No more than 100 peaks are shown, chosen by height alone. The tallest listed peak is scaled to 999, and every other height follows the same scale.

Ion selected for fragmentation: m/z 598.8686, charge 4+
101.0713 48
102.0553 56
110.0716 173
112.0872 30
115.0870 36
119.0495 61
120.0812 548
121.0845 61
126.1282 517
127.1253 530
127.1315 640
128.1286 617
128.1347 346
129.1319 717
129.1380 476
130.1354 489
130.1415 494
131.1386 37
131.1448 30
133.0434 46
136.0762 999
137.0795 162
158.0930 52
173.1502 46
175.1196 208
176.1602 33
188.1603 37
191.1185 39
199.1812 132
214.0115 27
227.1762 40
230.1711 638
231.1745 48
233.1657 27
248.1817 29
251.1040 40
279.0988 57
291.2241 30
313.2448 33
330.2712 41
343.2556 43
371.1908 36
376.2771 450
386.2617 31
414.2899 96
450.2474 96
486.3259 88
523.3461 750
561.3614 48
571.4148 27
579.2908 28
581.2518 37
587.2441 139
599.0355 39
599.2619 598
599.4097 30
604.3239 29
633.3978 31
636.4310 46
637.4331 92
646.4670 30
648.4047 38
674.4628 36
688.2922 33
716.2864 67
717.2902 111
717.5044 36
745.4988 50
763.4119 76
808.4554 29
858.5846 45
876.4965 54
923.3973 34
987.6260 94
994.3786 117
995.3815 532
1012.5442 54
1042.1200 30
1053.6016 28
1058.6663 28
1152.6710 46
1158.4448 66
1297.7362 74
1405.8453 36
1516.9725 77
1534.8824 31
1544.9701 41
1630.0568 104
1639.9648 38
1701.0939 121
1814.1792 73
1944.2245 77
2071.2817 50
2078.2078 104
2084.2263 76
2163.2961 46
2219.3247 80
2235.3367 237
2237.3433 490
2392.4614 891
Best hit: [TMT6plex]-SK[TMT6plex]ALEATK[TMT6plex]LAIEAGFR
How sure: almost certain
PTMs: a TMT 6/10/11-plex tag on the N-terminus, a TMT 6/10/11-plex tag on K2 and a TMT 6/10/11-plex tag on K8 | Formula: C100[13C]12H189N24[15N]3O29 | Precursor error: -0.2 ppm | Cleavages seen: 12 of 15 | Protein match: Aldo-keto reductase family 1 member C1 (AKR1C1, Q04828) | Taxon: Homo sapiens | Neutral mass: 2391.445 Da
Assignments: immonium E 102.0553, immonium R-NH3 112.0872, immonium F 120.0812, immonium F M+1 121.0845, reporter ion 126.1282, reporter ion 127.1253, reporter ion 127.1315, reporter ion 128.1286, reporter ion 128.1347, reporter ion 129.1319, reporter ion 129.1380, reporter ion 130.1354, reporter ion 130.1415, reporter ion 131.1386, reporter ion 131.1448, y1-NH3 158.0930, y1 175.1196, whole tag 230.1711, whole tag M+1 231.1745, y4 450.2474, y5 579.2908, a2 646.4670, b2 674.4628, a3 717.5044, b3 745.4988, y7 763.4119, b4 858.5846, y8 876.4965, b5 987.6260, b6 1058.6663, y11 1405.8453, b8 1516.9725, y12 1534.8824, b9 1630.0568, b10 1701.0939, b11 1814.1792, b14 2071.2817, precursor 2392.4614

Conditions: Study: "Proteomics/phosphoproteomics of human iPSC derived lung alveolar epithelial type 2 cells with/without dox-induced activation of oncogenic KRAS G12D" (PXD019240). This one is from Homo sapiens. Sample conditions: strain: iPSC line with NKX2-1 GFP and SFTPC tdTomato reporters; material: iPSC-derived alveolar epithelial type 2 cells; genotype: doxycycline-inducible KRAS G12D in AAVS1; extract: whole proteome; tmt mix: doxycycline vs vehicle. Digest: trypsin. Spectrometer: Q Exactive HF-X. These are deconvoluted peaks, so an ion of higher charge, the precursor included, can appear at its 1+ m/z.